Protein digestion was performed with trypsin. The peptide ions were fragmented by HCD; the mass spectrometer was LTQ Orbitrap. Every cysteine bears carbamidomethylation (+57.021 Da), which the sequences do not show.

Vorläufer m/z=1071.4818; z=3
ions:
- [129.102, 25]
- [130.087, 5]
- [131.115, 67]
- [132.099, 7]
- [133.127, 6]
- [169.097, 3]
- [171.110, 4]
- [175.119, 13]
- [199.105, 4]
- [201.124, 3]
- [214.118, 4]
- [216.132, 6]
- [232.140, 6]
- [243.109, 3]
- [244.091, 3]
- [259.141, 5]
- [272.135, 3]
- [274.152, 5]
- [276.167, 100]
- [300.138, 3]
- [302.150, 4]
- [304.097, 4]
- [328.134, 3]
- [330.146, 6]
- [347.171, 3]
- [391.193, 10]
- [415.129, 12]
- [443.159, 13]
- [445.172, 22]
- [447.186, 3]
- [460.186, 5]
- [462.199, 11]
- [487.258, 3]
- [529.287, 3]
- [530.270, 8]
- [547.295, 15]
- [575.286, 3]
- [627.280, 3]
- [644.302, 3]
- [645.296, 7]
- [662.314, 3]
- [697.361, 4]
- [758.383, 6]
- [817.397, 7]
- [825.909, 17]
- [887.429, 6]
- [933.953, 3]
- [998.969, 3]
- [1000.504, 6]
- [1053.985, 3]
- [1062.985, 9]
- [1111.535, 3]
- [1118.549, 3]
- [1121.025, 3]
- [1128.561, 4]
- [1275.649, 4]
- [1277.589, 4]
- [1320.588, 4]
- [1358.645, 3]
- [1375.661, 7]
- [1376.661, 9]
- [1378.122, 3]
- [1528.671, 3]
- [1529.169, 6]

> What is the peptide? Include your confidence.
[+28.0313]-QGMDLSANQDEETDQETFQLEIDRDTR (prob. 0.90)

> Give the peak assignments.
a1+ at 129.102, y1+ at 175.119, internal LS at 201.124, b2+ at 214.118, internal NQ at 243.109, internal QD at 244.091, y2-NH3+ at 259.141, internal DR at 272.135, y4++ at 274.152, y2+ at 276.167, internal GMD at 304.097, b3-NH3+ at 328.134, y3+ at 391.193, b4-NH3+ at 443.159, b4+ at 460.186, y4-H2O+ at 529.287, y4-NH3+ at 530.270, y4+ at 547.295, y5-NH3+ at 645.296, y11++ at 697.361, y6-NH3+ at 758.383, y13-NH3++ at 817.397, y13++ at 825.909, y7-NH3+ at 887.429, y15++ at 933.953, y8-NH3+ at 1000.504, y17-H2O++ at 1053.985, y17++ at 1062.985, y9-NH3+ at 1128.561, y22++ at 1320.588, y26++ at 1528.671, y26++ isotope at 1529.169

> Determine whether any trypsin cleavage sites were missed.
Missed sites: 1, after R24.

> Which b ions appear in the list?
b2 and b4.

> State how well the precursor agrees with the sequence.
The deviation from the calculated m/z of 1071.4810 is +0.8 ppm.

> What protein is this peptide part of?
Fascin (Fscn1, Q61553), residues 277 to 303.